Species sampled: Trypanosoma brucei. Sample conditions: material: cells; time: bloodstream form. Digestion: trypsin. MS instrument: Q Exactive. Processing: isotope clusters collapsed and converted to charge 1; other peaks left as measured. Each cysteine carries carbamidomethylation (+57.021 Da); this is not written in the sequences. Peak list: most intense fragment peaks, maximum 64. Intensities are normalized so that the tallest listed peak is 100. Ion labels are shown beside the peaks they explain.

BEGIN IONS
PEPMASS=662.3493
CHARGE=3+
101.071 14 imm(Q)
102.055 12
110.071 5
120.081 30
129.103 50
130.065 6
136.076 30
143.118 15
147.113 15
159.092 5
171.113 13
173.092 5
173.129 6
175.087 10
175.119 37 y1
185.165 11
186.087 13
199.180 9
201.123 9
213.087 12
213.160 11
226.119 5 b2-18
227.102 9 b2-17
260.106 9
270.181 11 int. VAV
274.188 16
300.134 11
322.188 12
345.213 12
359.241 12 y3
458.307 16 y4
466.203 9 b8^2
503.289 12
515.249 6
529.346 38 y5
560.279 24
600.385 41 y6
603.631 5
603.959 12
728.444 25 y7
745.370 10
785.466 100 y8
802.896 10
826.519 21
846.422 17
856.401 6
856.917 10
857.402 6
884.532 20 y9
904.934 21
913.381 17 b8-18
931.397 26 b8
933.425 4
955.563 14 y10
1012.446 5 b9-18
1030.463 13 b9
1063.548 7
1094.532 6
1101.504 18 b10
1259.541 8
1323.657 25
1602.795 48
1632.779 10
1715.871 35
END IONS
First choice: DKLQDDDTVAVGQAAVAIR - 0.98
Mods: none; Backbone bonds with an ion: 10 of 18; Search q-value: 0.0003; Source protein: RING-type E3 ubiquitin transferase (Tb11.02.1690, Q385Z6); Species: Trypanosoma brucei; Stretches of unproven order: D1-T8, A17-I18